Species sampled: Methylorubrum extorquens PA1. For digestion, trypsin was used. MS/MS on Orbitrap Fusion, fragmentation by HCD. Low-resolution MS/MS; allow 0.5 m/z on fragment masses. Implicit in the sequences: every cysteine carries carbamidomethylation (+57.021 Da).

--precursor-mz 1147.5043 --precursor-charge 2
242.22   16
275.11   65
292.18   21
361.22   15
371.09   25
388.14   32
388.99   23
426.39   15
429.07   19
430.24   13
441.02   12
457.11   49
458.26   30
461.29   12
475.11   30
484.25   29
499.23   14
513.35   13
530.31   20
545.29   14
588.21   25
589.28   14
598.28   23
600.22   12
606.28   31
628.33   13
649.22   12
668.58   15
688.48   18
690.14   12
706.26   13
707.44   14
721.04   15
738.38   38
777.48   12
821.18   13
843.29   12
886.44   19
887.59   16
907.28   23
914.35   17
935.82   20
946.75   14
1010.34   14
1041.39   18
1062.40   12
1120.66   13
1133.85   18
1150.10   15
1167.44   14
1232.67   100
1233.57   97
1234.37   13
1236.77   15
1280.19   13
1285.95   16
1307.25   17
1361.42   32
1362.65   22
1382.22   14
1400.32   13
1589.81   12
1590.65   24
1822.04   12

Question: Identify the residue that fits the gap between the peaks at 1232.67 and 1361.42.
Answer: A difference of 128.75 is observed; it matches glutamate (E), residue mass 129.04.

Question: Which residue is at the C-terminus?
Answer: R = arginine.

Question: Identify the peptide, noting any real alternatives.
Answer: CNLSMVDLEPVEEEDDLMR
Est. probability: 99%

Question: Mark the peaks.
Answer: b2 at 275.11, b3-17 at 371.09, b3 at 388.14, b4-18 at 457.11, b4 at 475.11, b5-18 at 588.21, b5 at 606.28, y5 at 649.22, y7 at 907.28, b9 at 1062.40, y10 at 1232.67, y10 isotope at 1233.57, y11 at 1361.42, y13 at 1589.81